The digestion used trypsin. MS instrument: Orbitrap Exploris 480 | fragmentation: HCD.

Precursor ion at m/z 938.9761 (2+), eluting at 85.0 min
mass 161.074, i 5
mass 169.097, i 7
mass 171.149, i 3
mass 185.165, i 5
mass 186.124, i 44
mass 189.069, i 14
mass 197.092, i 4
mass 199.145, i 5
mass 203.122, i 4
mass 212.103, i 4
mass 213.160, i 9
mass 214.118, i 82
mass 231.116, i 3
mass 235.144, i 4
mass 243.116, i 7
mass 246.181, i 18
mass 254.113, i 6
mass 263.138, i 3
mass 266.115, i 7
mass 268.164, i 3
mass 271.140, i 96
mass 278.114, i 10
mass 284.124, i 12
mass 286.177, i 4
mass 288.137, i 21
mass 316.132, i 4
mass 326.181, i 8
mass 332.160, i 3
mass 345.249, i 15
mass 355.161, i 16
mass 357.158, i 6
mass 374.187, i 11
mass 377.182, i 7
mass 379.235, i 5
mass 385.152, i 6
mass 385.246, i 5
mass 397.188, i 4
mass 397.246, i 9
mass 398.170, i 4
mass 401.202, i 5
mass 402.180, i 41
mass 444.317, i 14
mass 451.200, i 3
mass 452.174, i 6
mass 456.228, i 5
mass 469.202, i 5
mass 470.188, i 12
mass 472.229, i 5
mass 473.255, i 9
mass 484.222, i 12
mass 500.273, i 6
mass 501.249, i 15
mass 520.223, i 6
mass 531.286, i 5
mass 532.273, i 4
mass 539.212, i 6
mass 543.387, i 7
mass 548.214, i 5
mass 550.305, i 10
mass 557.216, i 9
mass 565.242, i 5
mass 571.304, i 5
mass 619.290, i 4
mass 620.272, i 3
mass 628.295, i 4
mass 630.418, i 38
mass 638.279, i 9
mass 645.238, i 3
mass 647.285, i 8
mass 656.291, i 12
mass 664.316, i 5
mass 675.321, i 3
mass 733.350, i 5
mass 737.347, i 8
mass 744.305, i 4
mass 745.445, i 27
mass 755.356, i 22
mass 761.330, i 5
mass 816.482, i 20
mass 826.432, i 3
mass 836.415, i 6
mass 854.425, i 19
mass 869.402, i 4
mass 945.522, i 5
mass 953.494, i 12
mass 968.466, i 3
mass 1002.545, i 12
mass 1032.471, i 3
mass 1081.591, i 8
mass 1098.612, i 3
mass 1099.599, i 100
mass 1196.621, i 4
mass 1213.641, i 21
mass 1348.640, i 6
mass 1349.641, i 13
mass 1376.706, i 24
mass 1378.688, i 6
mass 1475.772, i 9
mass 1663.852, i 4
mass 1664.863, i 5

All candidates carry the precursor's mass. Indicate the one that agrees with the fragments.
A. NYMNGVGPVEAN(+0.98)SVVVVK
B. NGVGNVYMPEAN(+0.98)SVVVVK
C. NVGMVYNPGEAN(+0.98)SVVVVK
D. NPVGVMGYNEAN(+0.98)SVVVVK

Candidate C: NVGMVYNPGEAN(+0.98)SVVVVK. The b and y ion matches total 9 for A, 9 for B, 19 for C and 9 for D.

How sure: 0.99
Peak annotations: y2 (246.181) | y3 (345.249) | y4 (444.317) | y5 (543.387) | y6 (630.418) | y7 (745.445) | y8 (816.482) | y9 (945.522) | y10 (1002.545) | y11 (1099.599) | y11^2 (550.305) | y12 (1213.641) | y13 (1376.706) | y14 (1475.772) | b2 (214.118) | b3 (271.140) | b4 (402.180) | b5 (501.249) | b6 (664.316) | y11-H2O (1081.591) | y12-NH3 (1196.621) | b2-NH3 (197.092) | b3-NH3 (254.113) | b4-NH3 (385.152) | b5-NH3 (484.222) | b6-NH3 (647.285) | b7-NH3 (761.330) | a2 (186.124) | a4 (374.187) | a5 (473.255) | internal GM-CO (161.074) | internal VV-CO (171.149) | internal GM (189.069) | internal VV (199.145) | internal MV-CO (203.122) | internal NP (212.103) | internal MV (231.116) | internal VY-CO (235.144) | internal VY (263.138) | internal PGE-H2O (266.115) | internal SVV-H2O (268.164) | internal YN (278.114) | internal PGE (284.124) | internal SVV (286.177) | internal VGM (288.137) | internal PGEA (355.161) | internal VYN (377.182) | internal SVVV (385.246) | internal NPGE (398.170) | internal N(+0.98)SVV (401.202) | internal GMVY (451.200) | internal PGEAN(+0.98) (470.188) | internal PGEAN(+0.98)S (557.216)